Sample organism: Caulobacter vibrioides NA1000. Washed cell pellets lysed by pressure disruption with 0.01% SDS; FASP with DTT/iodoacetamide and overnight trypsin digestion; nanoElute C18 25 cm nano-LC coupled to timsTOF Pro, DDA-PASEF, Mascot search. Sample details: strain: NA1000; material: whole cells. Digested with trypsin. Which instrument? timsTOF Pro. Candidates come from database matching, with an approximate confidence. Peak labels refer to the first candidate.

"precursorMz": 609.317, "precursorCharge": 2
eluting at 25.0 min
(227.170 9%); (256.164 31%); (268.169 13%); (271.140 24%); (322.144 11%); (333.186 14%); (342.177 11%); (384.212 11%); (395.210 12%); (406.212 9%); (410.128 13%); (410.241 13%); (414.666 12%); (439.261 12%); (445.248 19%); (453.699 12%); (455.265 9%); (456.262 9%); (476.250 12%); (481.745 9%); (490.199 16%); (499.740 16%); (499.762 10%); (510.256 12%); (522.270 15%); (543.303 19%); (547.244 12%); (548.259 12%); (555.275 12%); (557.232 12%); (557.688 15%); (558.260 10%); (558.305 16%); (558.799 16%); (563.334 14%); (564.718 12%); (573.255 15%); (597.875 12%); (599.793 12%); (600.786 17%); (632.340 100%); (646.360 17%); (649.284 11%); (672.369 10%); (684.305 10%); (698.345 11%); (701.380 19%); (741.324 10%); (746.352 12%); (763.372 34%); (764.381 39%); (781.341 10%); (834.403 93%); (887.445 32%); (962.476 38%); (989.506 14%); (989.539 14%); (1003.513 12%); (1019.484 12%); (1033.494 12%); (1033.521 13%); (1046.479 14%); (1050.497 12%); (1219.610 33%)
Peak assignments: y4 476.250, y6 632.340, y7 763.372, y8 834.403, y9 962.476, y9++ 481.745, y10 1033.521, b3 256.164, b5 455.265, y7-NH3 746.352, int(AAQ) 271.140, int(AAQA) 342.177
Putative peptide: IAAQAMGVATER
How sure: very high, 99%
Also possible: nothing close
Modifications: none; Molecular formula: C50H88N16O17S; Bond coverage: 6 of 11; Source protein: Cytoplasmic protein (CCNA_03433, A0A0H3CD31); Protein positions: 218-229